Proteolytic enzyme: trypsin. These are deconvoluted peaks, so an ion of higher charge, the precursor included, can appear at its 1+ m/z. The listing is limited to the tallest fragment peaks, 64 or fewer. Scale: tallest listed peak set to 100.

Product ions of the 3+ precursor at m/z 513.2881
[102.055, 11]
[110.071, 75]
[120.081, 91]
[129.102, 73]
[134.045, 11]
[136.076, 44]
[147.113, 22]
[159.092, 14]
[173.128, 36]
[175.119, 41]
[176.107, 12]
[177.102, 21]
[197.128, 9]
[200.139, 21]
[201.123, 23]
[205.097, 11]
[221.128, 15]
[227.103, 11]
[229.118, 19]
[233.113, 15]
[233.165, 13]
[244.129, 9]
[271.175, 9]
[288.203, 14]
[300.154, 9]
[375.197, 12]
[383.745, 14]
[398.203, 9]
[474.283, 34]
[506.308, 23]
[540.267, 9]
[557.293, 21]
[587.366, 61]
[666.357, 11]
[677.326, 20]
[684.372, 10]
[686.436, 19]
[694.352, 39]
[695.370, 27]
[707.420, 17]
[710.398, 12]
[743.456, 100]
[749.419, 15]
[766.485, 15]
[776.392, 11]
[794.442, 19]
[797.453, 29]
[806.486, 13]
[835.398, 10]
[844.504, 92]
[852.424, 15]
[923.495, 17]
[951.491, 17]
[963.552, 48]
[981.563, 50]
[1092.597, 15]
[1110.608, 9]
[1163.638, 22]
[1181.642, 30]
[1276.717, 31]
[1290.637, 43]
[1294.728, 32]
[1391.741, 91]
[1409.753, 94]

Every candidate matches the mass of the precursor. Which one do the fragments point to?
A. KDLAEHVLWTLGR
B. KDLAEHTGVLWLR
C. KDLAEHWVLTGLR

Option: B; peptide: KDLAEHTGVLWLR.

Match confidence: very high
Labelled peaks:
743.456	y6+
1409.753	y12+
844.504	y7+
1391.741	y12-H2O+
110.071	H immonium
587.366	y4+
981.563	y8+
963.552	y8-H2O+
175.119	y1+
694.352	b6+
474.283	y3+
1294.728	y11+
1276.717	y11-H2O+
1181.642	y10+
201.123	internal-DL-CO
1163.638	y10-H2O+
557.293	b5+
677.326	b6-NH3+
686.436	y5+
229.118	internal-DL
923.495	a9+
951.491	b9+
1092.597	y9-H2O+
852.424	b8+
159.092	W immonium
288.203	y2+
666.357	a6+
102.055	E immonium
227.103	b2-NH3+
835.398	b8-NH3+
300.154	internal-DLA
244.129	b2+
398.203	b7++
1110.608	y9+
271.175	y2-NH3+
540.267	b5-NH3+